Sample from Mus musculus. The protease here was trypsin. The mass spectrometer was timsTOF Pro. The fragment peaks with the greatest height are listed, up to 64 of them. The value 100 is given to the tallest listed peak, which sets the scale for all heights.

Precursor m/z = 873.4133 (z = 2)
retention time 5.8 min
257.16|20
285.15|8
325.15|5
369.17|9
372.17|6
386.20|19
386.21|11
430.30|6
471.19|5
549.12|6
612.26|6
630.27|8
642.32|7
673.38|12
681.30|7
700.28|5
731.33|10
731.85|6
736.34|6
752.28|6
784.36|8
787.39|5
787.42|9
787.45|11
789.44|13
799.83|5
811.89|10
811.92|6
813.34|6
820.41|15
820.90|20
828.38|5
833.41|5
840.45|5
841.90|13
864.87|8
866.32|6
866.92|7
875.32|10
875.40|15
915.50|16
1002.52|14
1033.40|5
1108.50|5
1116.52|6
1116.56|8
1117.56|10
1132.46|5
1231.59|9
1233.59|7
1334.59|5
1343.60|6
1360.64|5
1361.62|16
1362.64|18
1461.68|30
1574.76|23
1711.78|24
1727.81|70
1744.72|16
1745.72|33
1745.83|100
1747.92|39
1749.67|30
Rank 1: [Carbamidomethyl]-NLTEDNSQNQDVIAK - 85%; or none of these - 15%
Mods: carbamidomethylation on the N-terminus; Chemical formula: C70H116N22O30; Precursor mass error: -6.1 ppm; Cleavages seen: 10 of 14; Protein match: Ataxin-10 (Atxn10, P28658); Protein positions: 424-438; Taxon: Mus musculus; Precursor neutral mass: 1744.812 Da
Marked peaks: 1745.83 -> precursor | 1461.68 -> y13 | 1574.76 -> y14 | 257.16 -> a2 | 386.20 -> b3 | 915.50 -> y8 | 1002.52 -> y9 | 673.38 -> y6 | 731.33 -> y13 2+ | 1117.56 -> y10 M+1 | 1231.59 -> y11 | 787.42 -> y7 | 369.17 -> b3-NH3 | 630.27 -> b5 | 285.15 -> b2 | 1116.56 -> y10 | 813.34 -> b7-H2O | 612.26 -> b5-H2O | 430.30 -> y4 | 1343.60 -> y12-NH3 | 1360.64 -> y12